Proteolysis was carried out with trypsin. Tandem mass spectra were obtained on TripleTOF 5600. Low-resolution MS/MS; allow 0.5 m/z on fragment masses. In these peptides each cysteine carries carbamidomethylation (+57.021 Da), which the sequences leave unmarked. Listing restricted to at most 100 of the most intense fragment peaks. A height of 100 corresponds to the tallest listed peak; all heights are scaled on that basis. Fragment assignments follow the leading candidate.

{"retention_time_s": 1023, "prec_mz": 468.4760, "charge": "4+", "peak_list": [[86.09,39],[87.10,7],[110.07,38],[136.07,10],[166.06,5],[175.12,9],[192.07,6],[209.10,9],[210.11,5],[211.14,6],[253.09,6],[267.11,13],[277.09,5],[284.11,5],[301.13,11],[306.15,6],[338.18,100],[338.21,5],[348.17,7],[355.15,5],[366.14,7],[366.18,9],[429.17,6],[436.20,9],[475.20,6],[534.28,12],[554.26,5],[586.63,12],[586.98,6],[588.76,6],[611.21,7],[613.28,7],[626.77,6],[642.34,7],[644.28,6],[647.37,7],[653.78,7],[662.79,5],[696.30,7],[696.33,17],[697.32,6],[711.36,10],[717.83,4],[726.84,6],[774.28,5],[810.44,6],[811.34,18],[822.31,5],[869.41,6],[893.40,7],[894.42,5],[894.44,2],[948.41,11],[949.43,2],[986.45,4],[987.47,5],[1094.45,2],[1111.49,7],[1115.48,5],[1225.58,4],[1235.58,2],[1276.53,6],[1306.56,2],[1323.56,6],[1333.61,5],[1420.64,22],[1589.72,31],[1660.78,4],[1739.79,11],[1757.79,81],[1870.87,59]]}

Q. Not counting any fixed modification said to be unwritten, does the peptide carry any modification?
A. No, none to report.

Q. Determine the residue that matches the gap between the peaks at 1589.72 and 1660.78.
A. Observed difference: 71.06. Matching residue: alanine (A). Residue mass: 71.04.

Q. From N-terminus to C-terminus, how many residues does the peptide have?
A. The peptide has 15 residues.

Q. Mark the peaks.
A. y(1) +R 175.12, y(2) +Y 338.18, y(5) +NED 696.33, y(6) +D 811.34, y(7) +H 948.41, y(8) +Y 1111.49, y(10) +VL 1323.56, y(10)(2+) 662.79, y(11)(2+) +E 726.84, y(12) +H 1589.72, y(13) +A 1660.78, y(14) +P 1757.79, y(14)(3+) 586.63, b(2) +IP 211.14, b(6) 647.37, y(3)-NH3 436.20, y(8)-NH3 1094.45, y(10)-NH3 1306.56, y(11)-H2O(2+) 717.83, y(14)-H2O 1739.79, immonium L/I 86.09, immonium H 110.07, immonium Y 136.07, y(5) M+1 697.32, y(7) M+1 949.43

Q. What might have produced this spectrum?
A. IPAHEVLYHDNEDYR
Certainty: 99%